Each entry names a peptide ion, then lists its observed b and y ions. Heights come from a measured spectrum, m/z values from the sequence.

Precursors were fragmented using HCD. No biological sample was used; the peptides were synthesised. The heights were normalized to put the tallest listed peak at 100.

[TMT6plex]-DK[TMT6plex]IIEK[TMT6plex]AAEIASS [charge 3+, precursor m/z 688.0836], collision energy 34
m/z 106.0499 intensidad 12.0 y1
m/z 193.0819 intensidad 44.0 y2
m/z 264.1190 intensidad 8.0 y3
m/z 345.1971 intensidad 28.0 b1
m/z 351.7312 intensidad 20.0 b2 2+
m/z 408.2732 intensidad 28.0 b3 2+
m/z 464.8152 intensidad 32.0 b4 2+
m/z 529.3365 intensidad 20.0 b5 2+
m/z 702.4550 intensidad 8.0 b2
m/z 707.9655 intensidad 16.0 b6 2+
m/z 743.4840 intensidad 16.0 b7 2+
m/z 779.0026 intensidad 24.0 b8 2+
m/z 815.5391 intensidad 4.0 b3
m/z 843.5239 intensidad 100.0 b9 2+
m/z 859.5269 intensidad 8.0 y12 2+
m/z 900.0659 intensidad 28.0 b10 2+
m/z 935.5845 intensidad 20.0 b11 2+
m/z 1005.5778 intensidad 4.0 y8
m/z 1057.6658 intensidad 4.0 b5
m/z 1134.6204 intensidad 4.0 y9

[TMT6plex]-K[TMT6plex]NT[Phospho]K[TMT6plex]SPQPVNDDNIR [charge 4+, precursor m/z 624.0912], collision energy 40
m/z 175.1190 intensidad 61.0 y1
m/z 288.2030 intensidad 9.0 y2
m/z 294.2177 intensidad 14.0 b1 2+
m/z 351.2392 intensidad 21.0 b2 2+
m/z 402.2459 intensidad 65.0 y3
m/z 442.9298 intensidad 10.0 b5 3+
m/z 471.7356 intensidad 16.0 y8 2+
m/z 475.2808 intensidad 5.0 b6 3+
m/z 517.2729 intensidad 53.0 y4
m/z 517.9670 intensidad 49.0 b7 3+
m/z 583.3407 intensidad 9.0 b9 3+
m/z 621.3550 intensidad 9.0 b10 3+
m/z 632.2998 intensidad 19.0 y5
m/z 659.6973 intensidad 6.0 b11 3+
m/z 746.3428 intensidad 75.0 y6
m/z 776.4468 intensidad 10.0 b7 2+
m/z 806.4362 intensidad 20.0 y12 2+
m/z 845.4112 intensidad 21.0 y7
m/z 942.4639 intensidad 100.0 y8
m/z 1167.5753 intensidad 25.0 y10
m/z 1254.6073 intensidad 8.0 y11

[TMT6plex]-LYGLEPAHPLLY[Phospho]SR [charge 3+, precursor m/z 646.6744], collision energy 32
m/z 175.1190 intensidad 3.0 y1
m/z 343.2543 intensidad 5.0 b1
m/z 414.7044 intensidad 24.0 y6 2+
m/z 483.2339 intensidad 16.0 y7 2+
m/z 505.1806 intensidad 4.0 y3
m/z 506.3176 intensidad 3.0 b2
m/z 555.8109 intensidad 22.0 b8 2+
m/z 563.3391 intensidad 7.0 b3
m/z 567.2788 intensidad 16.0 y9 2+
m/z 604.3373 intensidad 2.0 b9 2+
m/z 618.2647 intensidad 12.0 y4
m/z 660.8793 intensidad 3.0 b10 2+
m/z 676.4232 intensidad 13.0 b4
m/z 716.8528 intensidad 1.0 y12 2+
m/z 731.3488 intensidad 10.0 y5
m/z 798.3845 intensidad 2.0 y13 2+
m/z 805.4657 intensidad 42.0 b5
m/z 828.4016 intensidad 100.0 y6
m/z 902.5185 intensidad 4.0 b6
m/z 965.4604 intensidad 3.0 y7
m/z 973.5556 intensidad 40.0 b7
m/z 1036.4976 intensidad 1.0 y8
m/z 1110.6145 intensidad 4.0 b8
m/z 1133.5503 intensidad 2.0 y9

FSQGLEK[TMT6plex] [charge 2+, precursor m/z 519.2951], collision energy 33
m/z 235.1077 intensidad 9.0 b2
m/z 363.1663 intensidad 3.0 b3
m/z 376.2757 intensidad 65.0 y1
m/z 402.2448 intensidad 6.0 y5 2+
m/z 420.1878 intensidad 7.0 b4
m/z 445.7609 intensidad 2.0 y6 2+
m/z 505.3183 intensidad 97.0 y2
m/z 533.2719 intensidad 2.0 b5
m/z 618.4024 intensidad 28.0 y3
m/z 675.4238 intensidad 100.0 y4
m/z 803.4824 intensidad 8.0 y5
m/z 890.5145 intensidad 3.0 y6

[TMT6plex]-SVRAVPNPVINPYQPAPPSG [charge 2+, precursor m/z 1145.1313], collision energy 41
m/z 163.0713 intensidad 5.0 y2
m/z 260.1241 intensidad 60.0 y3
m/z 317.2022 intensidad 3.0 b1
m/z 357.1768 intensidad 100.0 y4
m/z 416.2707 intensidad 3.0 b2
m/z 428.2140 intensidad 1.0 y5
m/z 572.3718 intensidad 5.0 b3
m/z 631.8928 intensidad 10.0 b10 2+
m/z 643.4089 intensidad 4.0 b4
m/z 688.9142 intensidad 25.0 b11 2+
m/z 737.4406 intensidad 1.0 b12 2+
m/z 742.4773 intensidad 4.0 b5
m/z 818.9722 intensidad 2.0 b13 2+
m/z 883.0015 intensidad 1.0 b14 2+
m/z 953.5730 intensidad 11.0 b7
m/z 1050.6257 intensidad 1.0 b8
m/z 1149.6942 intensidad 5.0 b9
m/z 1262.7782 intensidad 3.0 b10
m/z 1376.8212 intensidad 8.0 b11

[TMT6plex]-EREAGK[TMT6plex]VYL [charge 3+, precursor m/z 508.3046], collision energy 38
m/z 132.1019 intensidad 29.3 y1
m/z 258.1606 intensidad 70.8 b2 2+
m/z 295.1652 intensidad 100.0 y2
m/z 322.6819 intensidad 46.4 b3 2+
m/z 358.2004 intensidad 12.2 b4 2+
m/z 359.2128 intensidad 26.8 b1
m/z 386.7112 intensidad 7.3 b5 2+
m/z 394.2336 intensidad 2.4 y3
m/z 565.3401 intensidad 24.4 b6 2+
m/z 582.8505 intensidad 22.0 y8 2+
m/z 614.8743 intensidad 19.5 b7 2+
m/z 696.4060 intensidad 9.8 b8 2+
m/z 751.4915 intensidad 4.9 y4
m/z 772.4151 intensidad 12.2 b5
m/z 808.5130 intensidad 12.2 y5
m/z 879.5501 intensidad 12.2 y6
m/z 1008.5927 intensidad 7.3 y7

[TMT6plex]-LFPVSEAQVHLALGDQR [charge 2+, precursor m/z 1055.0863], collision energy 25
m/z 175.1190 intensidad 6.0 y1
m/z 303.1775 intensidad 100.0 y2
m/z 343.2543 intensidad 44.0 b1
m/z 418.2045 intensidad 1.0 y3
m/z 475.2259 intensidad 10.0 y4
m/z 490.3227 intensidad 82.0 b2
m/z 587.3754 intensidad 3.0 b3
m/z 588.3100 intensidad 6.0 y5
m/z 659.3471 intensidad 11.0 y6
m/z 669.3744 intensidad 2.0 b10 2+
m/z 686.4438 intensidad 10.0 b4
m/z 725.9164 intensidad 2.0 b11 2+
m/z 772.4312 intensidad 7.0 y7
m/z 810.4286 intensidad 8.0 y15 2+
m/z 883.9628 intensidad 13.0 y16 2+
m/z 902.5185 intensidad 9.0 b6
m/z 909.4901 intensidad 12.0 y8
m/z 973.5556 intensidad 4.0 b7
m/z 1008.5585 intensidad 4.0 y9
m/z 1101.6141 intensidad 5.0 b8
m/z 1136.6171 intensidad 3.0 y10
m/z 1200.6826 intensidad 7.0 b9
m/z 1207.6542 intensidad 6.0 y11
m/z 1337.7415 intensidad 4.0 b10
m/z 1423.7288 intensidad 3.0 y13
m/z 1619.8500 intensidad 8.0 y15
m/z 1806.9951 intensidad 3.0 b15

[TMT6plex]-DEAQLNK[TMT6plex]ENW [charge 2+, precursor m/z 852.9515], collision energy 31
m/z 319.1401 intensidad 2.0 y2
m/z 345.1971 intensidad 39.0 b1
m/z 474.2397 intensidad 43.0 b2
m/z 545.2769 intensidad 28.0 b3
m/z 629.3638 intensidad 35.0 b7 2+
m/z 673.3354 intensidad 56.0 b4
m/z 693.8851 intensidad 67.0 b8 2+
m/z 750.9066 intensidad 100.0 b9 2+
m/z 786.4195 intensidad 33.0 b5
m/z 805.4406 intensidad 23.0 y4
m/z 900.4624 intensidad 29.0 b6
m/z 919.4835 intensidad 46.0 y5
m/z 1032.5675 intensidad 31.0 y6
m/z 1160.6261 intensidad 22.0 y7
m/z 1231.6632 intensidad 33.0 y8
m/z 1257.7203 intensidad 3.0 b7
m/z 1360.7058 intensidad 26.0 y9

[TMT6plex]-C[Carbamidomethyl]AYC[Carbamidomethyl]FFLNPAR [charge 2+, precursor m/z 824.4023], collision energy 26
m/z 175.1190 intensidad 34.0 y1
m/z 343.2088 intensidad 20.0 y3
m/z 390.2009 intensidad 45.0 b1
m/z 457.2518 intensidad 11.0 y4
m/z 461.2380 intensidad 32.0 b2
m/z 624.3013 intensidad 27.0 b3
m/z 784.3320 intensidad 20.0 b4
m/z 864.4727 intensidad 16.0 y7
m/z 931.4004 intensidad 20.0 b5
m/z 1024.5033 intensidad 22.0 y8
m/z 1078.4688 intensidad 26.0 b6
m/z 1187.5667 intensidad 50.0 y9
m/z 1191.5529 intensidad 37.0 b7
m/z 1258.6038 intensidad 53.0 y10
m/z 1305.5958 intensidad 100.0 b8
m/z 1473.6857 intensidad 35.0 b10

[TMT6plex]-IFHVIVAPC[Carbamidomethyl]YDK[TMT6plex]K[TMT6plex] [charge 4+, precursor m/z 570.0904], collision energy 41
m/z 314.1944 intensidad 100.0 b3 2+
m/z 343.2543 intensidad 26.0 b1
m/z 363.7286 intensidad 38.0 b4 2+
m/z 367.2704 intensidad 33.0 y2 2+
m/z 376.2757 intensidad 13.0 y1
m/z 420.2707 intensidad 8.0 b5 2+
m/z 423.5739 intensidad 3.0 y6 3+
m/z 424.7839 intensidad 7.0 y3 2+
m/z 469.8049 intensidad 2.0 b6 2+
m/z 490.3227 intensidad 91.0 b2
m/z 506.3156 intensidad 17.0 y4 2+
m/z 586.3309 intensidad 28.0 y5 2+
m/z 627.3816 intensidad 96.0 b3
m/z 634.8573 intensidad 76.0 y6 2+
m/z 670.3759 intensidad 29.0 y7 2+
m/z 719.9100 intensidad 9.0 y8 2+
m/z 726.4500 intensidad 17.0 b4
m/z 733.5336 intensidad 5.0 y2
m/z 776.4521 intensidad 8.0 y9 2+
m/z 839.5341 intensidad 3.0 b5
m/z 848.5605 intensidad 3.0 y3
m/z 1011.6239 intensidad 3.0 y4
m/z 1171.6545 intensidad 3.0 y5
m/z 1268.7073 intensidad 4.0 y6
m/z 1339.7444 intensidad 1.0 y7

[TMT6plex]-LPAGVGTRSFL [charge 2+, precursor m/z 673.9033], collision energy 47
m/z 132.1019 intensidad 3.0 y1
m/z 279.1703 intensidad 8.0 y2
m/z 343.2543 intensidad 100.0 b1
m/z 440.3070 intensidad 5.0 b2
m/z 491.3058 intensidad 3.0 b8 2+
m/z 511.3441 intensidad 8.0 b3
m/z 522.3035 intensidad 5.0 y4
m/z 568.3656 intensidad 27.0 b4
m/z 623.3511 intensidad 3.0 y5
m/z 667.4340 intensidad 8.0 b5
m/z 680.3726 intensidad 5.0 y6
m/z 724.4555 intensidad 7.0 b6
m/z 779.4410 intensidad 2.0 y7
m/z 825.5032 intensidad 2.0 b7
m/z 836.4625 intensidad 6.0 y8
m/z 907.4996 intensidad 8.0 y9
m/z 1004.5524 intensidad 29.0 y10